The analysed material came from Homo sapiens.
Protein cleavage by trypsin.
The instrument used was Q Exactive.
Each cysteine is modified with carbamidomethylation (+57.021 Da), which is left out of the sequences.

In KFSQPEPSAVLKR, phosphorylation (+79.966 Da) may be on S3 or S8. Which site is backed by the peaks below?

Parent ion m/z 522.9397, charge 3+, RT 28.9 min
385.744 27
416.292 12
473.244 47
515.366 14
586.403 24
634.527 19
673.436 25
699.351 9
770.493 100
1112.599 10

S3 bears the modification, and the peptide is KFS[+79.9663]QPEPSAVLKR. Take y7²⁺ at 385.744, y6 at 673.436 and y7 at 770.493: this evidence fits S3 and not S8.

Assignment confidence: 0.99
Ion assignments: y3 416.292, y4 515.366, y5 586.403, y6 673.436, y7 770.493, y7²⁺ 385.744, b4-H3PO4 473.244, b6-H3PO4 699.351